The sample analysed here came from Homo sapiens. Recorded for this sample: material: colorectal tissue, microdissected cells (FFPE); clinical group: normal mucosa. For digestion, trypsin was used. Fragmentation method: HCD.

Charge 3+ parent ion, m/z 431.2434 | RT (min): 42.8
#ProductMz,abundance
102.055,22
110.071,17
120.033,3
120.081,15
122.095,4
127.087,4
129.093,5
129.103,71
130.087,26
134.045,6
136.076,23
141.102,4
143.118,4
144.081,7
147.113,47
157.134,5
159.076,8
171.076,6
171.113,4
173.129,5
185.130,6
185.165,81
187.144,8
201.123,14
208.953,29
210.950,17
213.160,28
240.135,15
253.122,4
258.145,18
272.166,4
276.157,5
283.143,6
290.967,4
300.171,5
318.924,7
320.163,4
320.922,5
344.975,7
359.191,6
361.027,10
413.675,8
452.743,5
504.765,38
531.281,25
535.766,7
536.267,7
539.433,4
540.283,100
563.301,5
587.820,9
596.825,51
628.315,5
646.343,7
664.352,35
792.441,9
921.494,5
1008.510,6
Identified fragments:
147.113	y1 +K
276.157	y2 +E
563.301	y5 +SLS
664.352	y6 +T
792.441	y7 +K
921.494	y8 +E
504.765	y9(2+) +S
540.283	y10(2+) +A
596.825	y11(2+) +L
213.160	b2 +VL
129.103	y1-18
130.087	y1-17
258.145	y2-18
646.343	y6-18
531.281	y10-18(2+)
587.820	y11-18(2+)
185.165	a2
157.134	int(LA-28)
159.076	int(AS)
173.129	int(SL-28)
185.130	int(LA)
201.123	int(SL)
359.191	int(EKT)
102.055	imm. E
First choice: VLASEKTSLSEK
Confidence: very high, 99%
Modified residues: none
Chemical formula: C55H98N14O21
Theoretical neutral mass: 1290.7031 Da
Precursor mass error: +4.1 ppm
Bond coverage: 9 of 11
Protein match: Ladinin-1 (LAD1, O00515)